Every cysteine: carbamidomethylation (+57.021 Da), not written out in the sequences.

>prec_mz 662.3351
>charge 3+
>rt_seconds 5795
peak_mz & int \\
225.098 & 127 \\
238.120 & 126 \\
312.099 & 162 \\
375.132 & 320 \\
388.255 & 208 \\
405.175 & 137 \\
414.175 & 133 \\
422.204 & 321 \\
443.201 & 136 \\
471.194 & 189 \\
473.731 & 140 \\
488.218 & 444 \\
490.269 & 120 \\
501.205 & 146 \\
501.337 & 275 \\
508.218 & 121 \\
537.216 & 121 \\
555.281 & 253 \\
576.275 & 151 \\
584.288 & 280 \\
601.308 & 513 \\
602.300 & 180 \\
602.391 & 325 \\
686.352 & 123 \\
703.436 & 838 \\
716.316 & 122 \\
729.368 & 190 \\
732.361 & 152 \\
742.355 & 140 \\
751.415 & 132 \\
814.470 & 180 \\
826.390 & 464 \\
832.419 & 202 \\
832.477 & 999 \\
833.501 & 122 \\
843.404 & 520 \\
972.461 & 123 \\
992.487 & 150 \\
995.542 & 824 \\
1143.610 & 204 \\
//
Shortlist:
1) QMDLLQNFYETTLGALK (90%)
Elemental formula: C89H141N21O28S | Matched intensity: 57% | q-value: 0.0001 | Residues whose order the peaks leave open: Q1-D3, G14-K17
Explained peaks: 375.132 = b3+, 388.255 = y4+, 471.194 = b4-NH3+, 488.218 = b4+, 501.337 = y5+, 601.308 = b5+, 602.391 = y6+, 703.436 = y7+, 729.368 = b6+, 814.470 = y8-H2O+, 832.477 = y8+, 843.404 = b7+, 972.461 = b8-H2O+, 995.542 = y9+

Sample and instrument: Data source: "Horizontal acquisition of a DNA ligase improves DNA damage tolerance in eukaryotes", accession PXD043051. Sample: Adineta vaga. Recorded for this sample: material: whole animal soluble protein extract. The protease here was trypsin. Instrument of acquisition: timsTOF Pro.